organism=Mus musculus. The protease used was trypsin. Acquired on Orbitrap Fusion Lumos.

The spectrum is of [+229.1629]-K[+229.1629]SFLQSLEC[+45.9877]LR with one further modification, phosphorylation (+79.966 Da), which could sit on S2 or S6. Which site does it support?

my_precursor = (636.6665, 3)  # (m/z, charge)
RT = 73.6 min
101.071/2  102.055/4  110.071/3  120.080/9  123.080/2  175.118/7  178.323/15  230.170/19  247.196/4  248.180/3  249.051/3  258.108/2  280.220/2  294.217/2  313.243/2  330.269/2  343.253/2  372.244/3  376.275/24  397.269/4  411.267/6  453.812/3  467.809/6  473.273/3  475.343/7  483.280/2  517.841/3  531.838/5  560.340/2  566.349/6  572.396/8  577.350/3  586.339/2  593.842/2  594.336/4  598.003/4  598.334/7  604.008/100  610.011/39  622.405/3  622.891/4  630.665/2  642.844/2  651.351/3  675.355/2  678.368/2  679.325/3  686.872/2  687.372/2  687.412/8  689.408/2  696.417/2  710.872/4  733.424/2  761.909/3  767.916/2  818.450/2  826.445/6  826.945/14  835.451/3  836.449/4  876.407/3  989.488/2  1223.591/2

Localized to S6: [+229.1629]-K[+229.1629]SFLQS[+79.9663]LEC[+45.9877]LR. It is S6, and not S2, that fits b(3) 2+ at 411.267, b(4) 2+ at 467.809 and b(5) 2+ at 531.838.

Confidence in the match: very high
What each peak is: 101.071 (imm Q), 102.055 (imm E), 120.080 (imm F), 175.118 (y(1)), 230.170 (tag ion), 294.217 (b(1) 2+), 411.267 (b(3) 2+), 467.809 (b(4) 2+), 531.838 (b(5) 2+), 566.349 (b(6)-H3PO4 2+), 604.008 (p-H3PO4 3+), 622.891 (b(7)-H3PO4 2+), 630.665 (p-H2O 3+), 679.325 (y(5)), 687.412 (b(8)-H3PO4 2+), 761.909 (b(9)-H3PO4 2+), 818.450 (b(10)-H3PO4 2+), 876.407 (y(7)-H3PO4), 989.488 (y(8)-H3PO4), 1223.591 (y(10)-H3PO4)